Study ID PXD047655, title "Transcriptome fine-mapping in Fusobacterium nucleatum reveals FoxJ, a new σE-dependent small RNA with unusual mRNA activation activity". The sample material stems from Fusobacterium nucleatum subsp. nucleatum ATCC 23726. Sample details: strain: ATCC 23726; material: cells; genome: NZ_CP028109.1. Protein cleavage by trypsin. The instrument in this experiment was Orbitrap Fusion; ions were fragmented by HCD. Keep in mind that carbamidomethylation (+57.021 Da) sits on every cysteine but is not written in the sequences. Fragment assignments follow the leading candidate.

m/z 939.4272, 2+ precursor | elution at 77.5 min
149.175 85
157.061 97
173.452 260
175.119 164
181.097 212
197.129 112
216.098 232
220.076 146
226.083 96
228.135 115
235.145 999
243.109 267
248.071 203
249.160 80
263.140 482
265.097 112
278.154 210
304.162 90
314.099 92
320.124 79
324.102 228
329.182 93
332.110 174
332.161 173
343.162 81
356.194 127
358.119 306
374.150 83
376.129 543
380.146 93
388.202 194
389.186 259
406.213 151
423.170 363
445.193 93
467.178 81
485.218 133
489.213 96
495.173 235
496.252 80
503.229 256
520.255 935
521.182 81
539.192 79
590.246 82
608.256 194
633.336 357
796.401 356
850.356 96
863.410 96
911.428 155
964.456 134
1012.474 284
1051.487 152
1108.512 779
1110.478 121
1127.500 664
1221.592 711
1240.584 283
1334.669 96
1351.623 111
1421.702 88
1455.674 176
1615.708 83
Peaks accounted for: 278.15 -> y2 +MK, 406.21 -> y3 +Q, 520.26 -> y4 +N, 633.34 -> y5 +I, 796.40 -> y6 +Y, 911.43 -> y7 +D, 1012.47 -> y8 +T, 1127.50 -> y9 +D, 1240.58 -> y10 +I, 1455.67 -> y12 +SQ, 1615.71 -> y13 +C, 263.14 -> b2 +VY, 423.17 -> b3 +C, 388.20 -> y3-H2O, 389.19 -> y3-NH3, 503.23 -> y4-NH3, 1110.48 -> y9-NH3, 1351.62 -> y11-NH3, 235.15 -> a2, 216.10 -> internal-SQ, 220.08 -> internal-CS-CO, 243.11 -> internal-NQ, 248.07 -> internal-CS, 314.10 -> internal-DTD-H2O, 324.10 -> internal-YC, 329.18 -> internal-SQI, 332.11 -> internal-DTD, 356.19 -> internal-INQ, 358.12 -> internal-CSQ-H2O, 374.15 -> internal-NQM, 376.13 -> internal-CSQ, 380.15 -> internal-TDY, 445.19 -> internal-IDTD, 489.21 -> internal-CSQI, 495.17 -> internal-DTDY, 539.19 -> internal-YCSQ
Best hit: VYCSQIDTDYINQMK
Reliability: 99%
Modifications: only the fixed ones
Formula: C80H124N20O28S2
Calculated monoisotopic mass: 1876.8335 Da
Precursor error: +3.4 ppm
Share of listed intensity explained: 68%
Bonds covered: 11 of 14
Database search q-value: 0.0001
Further peaks fit a co-eluting peptide: AGVDDSILGSTTEVTEER (2+), giving 175.12 -> y1, 228.14 -> b3, 304.16 -> y2, 343.16 -> b4, 863.41 -> y7, 964.46 -> y8, 1051.49 -> y9, 1108.51 -> y10, 1221.59 -> y11, 1421.70 -> y13